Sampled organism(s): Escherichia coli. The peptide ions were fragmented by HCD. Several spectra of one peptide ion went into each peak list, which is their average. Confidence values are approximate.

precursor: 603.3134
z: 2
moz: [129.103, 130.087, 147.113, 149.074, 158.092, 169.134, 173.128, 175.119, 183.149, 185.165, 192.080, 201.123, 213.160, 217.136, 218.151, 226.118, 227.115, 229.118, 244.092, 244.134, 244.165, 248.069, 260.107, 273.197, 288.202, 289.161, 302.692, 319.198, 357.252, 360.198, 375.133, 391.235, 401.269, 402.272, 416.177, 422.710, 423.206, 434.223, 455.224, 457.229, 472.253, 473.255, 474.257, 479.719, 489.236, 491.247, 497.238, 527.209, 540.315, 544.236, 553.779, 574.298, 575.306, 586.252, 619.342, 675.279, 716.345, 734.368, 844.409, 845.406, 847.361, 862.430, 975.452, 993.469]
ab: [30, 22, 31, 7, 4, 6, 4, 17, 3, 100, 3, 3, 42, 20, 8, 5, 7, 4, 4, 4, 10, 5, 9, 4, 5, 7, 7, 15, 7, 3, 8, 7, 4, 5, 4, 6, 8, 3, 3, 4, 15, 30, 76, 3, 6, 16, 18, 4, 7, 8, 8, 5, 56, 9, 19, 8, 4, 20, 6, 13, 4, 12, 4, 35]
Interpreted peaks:
185.165,a2
213.160,b2
993.469,y9
147.113,y1
129.103,y1-18
130.087,y1-17
734.368,y7
619.342,y6
497.238,y9(2+)
491.247,y5
319.198,y3
845.406,y8-17
862.430,y8
260.107,int MQ
423.206,y8-17(2+)
553.779,y10(2+)
375.133,int MQD
218.151,y2
422.710,y8-18(2+)
244.134,int DK
416.177,int DKGD
244.092,int QD
975.452,y9-18
201.123,y2-17
434.223,y4
Assignment: VIMQDKGDTAK [0.99]
Modifications: none
Intensity explained: 53%